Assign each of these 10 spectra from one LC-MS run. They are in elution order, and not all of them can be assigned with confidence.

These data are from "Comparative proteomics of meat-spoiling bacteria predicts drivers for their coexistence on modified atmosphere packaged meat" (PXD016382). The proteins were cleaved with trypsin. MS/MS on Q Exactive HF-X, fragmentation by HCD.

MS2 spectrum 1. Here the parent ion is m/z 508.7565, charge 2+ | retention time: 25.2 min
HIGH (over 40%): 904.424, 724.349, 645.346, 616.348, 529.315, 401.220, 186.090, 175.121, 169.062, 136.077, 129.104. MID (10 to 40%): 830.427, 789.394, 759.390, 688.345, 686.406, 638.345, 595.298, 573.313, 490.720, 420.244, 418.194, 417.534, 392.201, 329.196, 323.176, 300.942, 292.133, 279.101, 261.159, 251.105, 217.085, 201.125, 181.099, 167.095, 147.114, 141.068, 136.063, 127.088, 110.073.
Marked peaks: 129.10: y1-H2O+, 186.09: b2+, 645.35: y6+, 169.06: b2-NH3+, 830.43: y8+, 147.11: y1+, 392.20: y3+, 261.16: y2+, 759.39: y7+, 323.18: y6++
Interpretation: GQANPGVMNK at M+1 (confidence 0.90)
Modifications: none

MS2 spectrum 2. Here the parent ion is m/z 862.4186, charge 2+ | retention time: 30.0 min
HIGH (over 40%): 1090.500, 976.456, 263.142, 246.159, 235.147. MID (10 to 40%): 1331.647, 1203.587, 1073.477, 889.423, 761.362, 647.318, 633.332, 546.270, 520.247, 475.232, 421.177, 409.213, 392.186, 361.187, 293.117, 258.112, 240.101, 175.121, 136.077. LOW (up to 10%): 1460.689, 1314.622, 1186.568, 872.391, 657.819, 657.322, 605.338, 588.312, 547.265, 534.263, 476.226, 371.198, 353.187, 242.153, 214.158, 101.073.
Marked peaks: 1090.50: y10+, 235.15: a2+, 263.14: b2+, 246.16: y2+, 976.46: y9+, 1203.59: y11+, 520.25: b4+, 258.11: int. EQ, 761.36: y7+, 136.08: immonium Y, 392.19: b3+, 421.18: int. YEQ, 546.27: y5+, 475.23: y4+, 889.42: y8+, 1073.48: y10-NH3+, 647.32: y6+, 240.10: int. EQ-H2O, 175.12: y1+, 361.19: y3+, 293.12: int. YE, 633.33: b5+, 1331.65: y12+, 605.34: a5+, 1460.69: y13+, 534.26: int. YEQI, 657.82: y12-NH3++, 1186.57: y11-NH3+, 101.07: immonium Q, 214.16: int. QI-CO, 242.15: int. QI, 371.20: int. EQI, 353.19: int. EQI-H2O, 657.32: y12-H2O++, 1314.62: y12-NH3+, 872.39: y8-NH3+
Interpretation: VYEQINSQNTANDAR at M+1 (confidence 0.99)
Modifications: none

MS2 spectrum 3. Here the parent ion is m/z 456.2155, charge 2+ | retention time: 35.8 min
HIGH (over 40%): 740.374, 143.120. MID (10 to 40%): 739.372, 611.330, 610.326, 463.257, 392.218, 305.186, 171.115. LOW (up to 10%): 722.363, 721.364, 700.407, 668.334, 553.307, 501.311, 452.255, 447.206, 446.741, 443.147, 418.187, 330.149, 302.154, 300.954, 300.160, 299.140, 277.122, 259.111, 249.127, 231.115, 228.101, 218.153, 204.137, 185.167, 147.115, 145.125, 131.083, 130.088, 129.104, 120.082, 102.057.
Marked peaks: 305.19: y3+, 147.12: y1+, 129.10: y1-H2O+, 447.21: prec-H2O++, 120.08: immonium F, 204.14: y2+, 130.09: y1-NH3+, 452.26: y4+, 443.15: b4-NH3+, 668.33: y6+, 553.31: y5+
Interpretation: QDDTFTGK (confidence 0.90)
Modifications: none | Precursor mass error: +14.5 ppm | Protein match: Decarboxylating 6-phosphogluconate dehydrogenase (gnd, A0AB35G114)

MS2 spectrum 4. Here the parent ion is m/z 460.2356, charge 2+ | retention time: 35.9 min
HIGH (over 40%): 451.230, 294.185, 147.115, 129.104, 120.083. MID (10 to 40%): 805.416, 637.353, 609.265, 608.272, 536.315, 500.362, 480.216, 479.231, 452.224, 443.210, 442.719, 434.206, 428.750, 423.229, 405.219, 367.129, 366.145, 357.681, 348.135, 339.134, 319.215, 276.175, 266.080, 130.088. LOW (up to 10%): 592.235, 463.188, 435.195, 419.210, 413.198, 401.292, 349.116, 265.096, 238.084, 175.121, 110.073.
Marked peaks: 294.19: y2+, 147.12: y1+, 129.10: y1-H2O+, 451.23: prec-H2O++, 120.08: immonium F, 130.09: y1-NH3+, 405.22: y3-H2O+, 366.15: b4-H2O+, 536.32: y4+, 423.23: y3+, 805.42: y7-NH3+, 367.13: b4-NH3+, 608.27: b6-H2O+, 479.23: b5-H2O+, 266.08: b3-NH3+, 480.22: b5-NH3+, 609.27: b6-NH3+, 276.18: y2-H2O+, 265.10: b3-H2O+
Interpretation: N(-nh3)QGTLEFK (confidence 0.65) / NQ(-nh3)GTLEFK (confidence 0.10)
Positional isomers that this scan does not fully resolve.

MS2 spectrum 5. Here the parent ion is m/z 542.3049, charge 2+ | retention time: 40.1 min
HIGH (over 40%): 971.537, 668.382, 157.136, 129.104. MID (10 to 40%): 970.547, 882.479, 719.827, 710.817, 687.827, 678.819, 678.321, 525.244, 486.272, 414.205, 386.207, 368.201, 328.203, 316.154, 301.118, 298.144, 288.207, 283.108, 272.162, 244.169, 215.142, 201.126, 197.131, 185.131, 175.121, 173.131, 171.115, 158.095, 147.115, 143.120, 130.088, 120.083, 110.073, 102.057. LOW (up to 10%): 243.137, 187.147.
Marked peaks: 668.38: y6+, 175.12: y1+, 316.15: b3+, 201.13: b2+, 298.14: b3-H2O+, 882.48: y8+, 173.13: a2+, 158.10: y1-NH3+, 102.06: immonium E
Interpretation: VTDVPEIGPR at M+1 (confidence 0.65)

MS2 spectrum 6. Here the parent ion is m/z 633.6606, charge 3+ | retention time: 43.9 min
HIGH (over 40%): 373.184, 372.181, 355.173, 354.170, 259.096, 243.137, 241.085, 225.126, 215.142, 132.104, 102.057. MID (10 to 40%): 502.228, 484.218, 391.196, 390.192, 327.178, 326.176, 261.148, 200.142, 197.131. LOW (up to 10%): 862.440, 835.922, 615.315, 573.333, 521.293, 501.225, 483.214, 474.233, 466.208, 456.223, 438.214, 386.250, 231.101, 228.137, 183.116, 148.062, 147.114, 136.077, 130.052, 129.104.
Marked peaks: -
Interpretation: not identified

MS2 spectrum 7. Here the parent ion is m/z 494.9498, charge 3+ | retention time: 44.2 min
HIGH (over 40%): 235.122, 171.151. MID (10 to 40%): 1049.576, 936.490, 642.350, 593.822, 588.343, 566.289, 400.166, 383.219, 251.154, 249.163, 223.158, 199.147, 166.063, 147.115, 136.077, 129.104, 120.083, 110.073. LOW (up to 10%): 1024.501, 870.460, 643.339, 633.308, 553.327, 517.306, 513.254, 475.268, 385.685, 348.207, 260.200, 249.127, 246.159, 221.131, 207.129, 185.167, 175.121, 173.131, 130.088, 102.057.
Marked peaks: 171.15: a2+, 235.12: int. PH, 642.35: y11++, 120.08: immonium F, 593.82: y10++, 110.07: immonium H, 1049.58: y9+, 199.15: b2+, 936.49: y8+, 147.12: y1+, 588.34: y5+, 251.15: int. HI, 223.16: int. HI-CO, 129.10: y1-H2O+, 348.21: int. PHI, 130.09: y1-NH3+, 260.20: y2+, 207.13: int. PH-CO, 517.31: y4+, 102.06: immonium E
Interpretation: VVPHINSFAEQIK at M+1 (confidence 0.99)
Modifications: none | Protein match: tRNA(Ile)-lysidine synthase (tilS, A0ABM9V6N0)

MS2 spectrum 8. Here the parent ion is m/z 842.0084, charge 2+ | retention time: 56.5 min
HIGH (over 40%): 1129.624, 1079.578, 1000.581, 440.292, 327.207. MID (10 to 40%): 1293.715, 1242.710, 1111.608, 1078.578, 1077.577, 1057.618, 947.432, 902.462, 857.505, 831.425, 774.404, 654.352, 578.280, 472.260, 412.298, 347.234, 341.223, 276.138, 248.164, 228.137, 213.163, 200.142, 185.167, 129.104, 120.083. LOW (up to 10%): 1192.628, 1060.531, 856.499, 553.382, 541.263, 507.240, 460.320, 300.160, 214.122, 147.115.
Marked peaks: 327.21: b3+, 1000.58: y9+, 440.29: b4+, 1129.62: y10+, 1242.71: y11+, 200.14: int. NL-CO, 228.14: int. NL, 341.22: int. NLI, 213.16: b2+, 185.17: a2+, 412.30: a4+, 129.10: y1-H2O+, 1111.61: y10-H2O+, 347.23: y3+, 248.16: y2+, 654.35: int. PNDTLI, 460.32: y4+, 147.12: y1+, 553.38: b5+, 214.12: int. VN
Interpretation: LVNLIEPNDTLIVTK at M+1 (confidence 0.99)
Modifications: none | Protein match: Site-specific recombinase, DNA invertase Pin related protein (C122C_0742, A0ABM9V8D5)

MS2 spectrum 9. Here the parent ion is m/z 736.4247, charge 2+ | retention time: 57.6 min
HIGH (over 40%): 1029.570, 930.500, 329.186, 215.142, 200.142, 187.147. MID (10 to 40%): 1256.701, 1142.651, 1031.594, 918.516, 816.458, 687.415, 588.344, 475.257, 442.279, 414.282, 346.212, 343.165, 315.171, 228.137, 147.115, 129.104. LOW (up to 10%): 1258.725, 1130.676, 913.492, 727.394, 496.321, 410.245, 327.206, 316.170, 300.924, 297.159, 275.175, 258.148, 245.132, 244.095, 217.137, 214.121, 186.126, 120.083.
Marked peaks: 187.15: a2+, 329.19: b3+, 1029.57: y9+, 930.50: y8+, 215.14: b2+, 200.14: int. LN-CO, 228.14: int. LN, 1256.70: y11+, 346.21: y3+, 588.34: y5+, 475.26: y4+, 687.42: y6+, 816.46: y7+, 343.17: int. VNE, 147.12: y1+, 1142.65: y10+, 129.10: y1-H2O+, 186.13: int. VN-CO, 327.21: int. NIV, 214.12: int. VN, 275.18: y2+, 244.10: int. NE, 258.15: y2-NH3+
Interpretation: TLNIVNEVLEAQK at M+1 (confidence 0.99)
Modifications: none | Protein match: D-alanyl-D-alanine carboxypeptidase (C122C_0781, A0A9Q3SXW5)

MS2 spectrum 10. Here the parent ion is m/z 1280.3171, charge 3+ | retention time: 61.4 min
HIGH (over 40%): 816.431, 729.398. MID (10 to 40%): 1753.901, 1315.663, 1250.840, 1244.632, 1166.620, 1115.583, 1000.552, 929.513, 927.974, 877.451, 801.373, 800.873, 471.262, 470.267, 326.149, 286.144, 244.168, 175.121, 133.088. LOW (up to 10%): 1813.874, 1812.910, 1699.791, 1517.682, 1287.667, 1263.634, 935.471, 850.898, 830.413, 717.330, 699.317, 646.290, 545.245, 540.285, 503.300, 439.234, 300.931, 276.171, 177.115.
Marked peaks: 816.43: y7+, 729.40: y6+, 286.14: b3+, 877.45: y16++, 1315.66: y12+, 929.51: y8+, 1000.55: y9+, 1753.90: y16+, 1244.63: y11+, 1115.58: y10+, 927.97: y17++, 801.37: b17++ isotope, 326.15: int. PNN, 175.12: y1+, 800.87: b17++, 699.32: b8-H2O+, 439.23: int. PNNL, 503.30: y4+, 276.17: y2+, 545.25: b6+, 717.33: b8+, 830.41: b9+, 1699.79: b18+, 646.29: b7+
Interpretation: DGLMGATALSTMAHGGEVIGITPNNLAEDAISPEQVTR at M+2 (confidence 0.99)
Modifications: none